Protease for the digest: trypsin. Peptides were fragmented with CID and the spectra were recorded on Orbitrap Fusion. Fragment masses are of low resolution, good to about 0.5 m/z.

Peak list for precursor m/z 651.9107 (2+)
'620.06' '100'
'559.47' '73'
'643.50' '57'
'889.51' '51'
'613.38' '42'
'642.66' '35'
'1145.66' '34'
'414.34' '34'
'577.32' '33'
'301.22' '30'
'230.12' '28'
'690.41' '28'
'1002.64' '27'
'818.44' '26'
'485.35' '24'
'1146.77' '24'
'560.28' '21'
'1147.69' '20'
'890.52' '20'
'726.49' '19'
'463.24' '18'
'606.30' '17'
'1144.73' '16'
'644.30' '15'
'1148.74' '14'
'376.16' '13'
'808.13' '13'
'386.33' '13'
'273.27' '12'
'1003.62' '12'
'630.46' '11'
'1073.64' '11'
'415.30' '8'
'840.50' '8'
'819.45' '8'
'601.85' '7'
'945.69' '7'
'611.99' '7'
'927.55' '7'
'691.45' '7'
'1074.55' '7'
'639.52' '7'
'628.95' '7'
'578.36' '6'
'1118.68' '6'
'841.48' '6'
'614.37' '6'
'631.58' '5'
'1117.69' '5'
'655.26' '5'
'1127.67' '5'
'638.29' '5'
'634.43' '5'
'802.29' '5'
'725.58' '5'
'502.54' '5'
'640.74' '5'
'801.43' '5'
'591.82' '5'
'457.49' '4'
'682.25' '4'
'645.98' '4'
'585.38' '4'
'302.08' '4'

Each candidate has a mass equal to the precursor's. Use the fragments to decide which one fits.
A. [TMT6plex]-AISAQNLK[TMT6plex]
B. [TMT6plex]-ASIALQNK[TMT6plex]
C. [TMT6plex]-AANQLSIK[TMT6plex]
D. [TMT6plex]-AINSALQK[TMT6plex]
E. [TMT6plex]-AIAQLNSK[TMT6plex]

E - [TMT6plex]-AIAQLNSK[TMT6plex]. Ion matches (b and y): 7 for A, 5 for B, 5 for C, 6 for D and 14 for E.

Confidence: almost certain, 99%
Peak annotations:
376.16 y1 +K[TMT6plex]
463.24 y2 +S
577.32 y3 +N
690.41 y4 +L
818.44 y5 +Q
889.51 y6 +A
1002.64 y7 +I
301.22 b1 +[TMT6plex]-A
414.34 b2 +I
485.35 b3 +A
613.38 b4 +Q
726.49 b5 +L
840.50 b6 +N
927.55 b7 +S
801.43 y5-NH3
273.27 a1
386.33 a2
585.38 a4
642.66 precursor-H2O²⁺
415.30 b2 M+1
578.36 y3 M+1
614.37 b4 M+1
691.45 y4 M+1
819.45 y5 M+1
841.48 b6 M+1
890.52 y6 M+1
1003.62 y7 M+1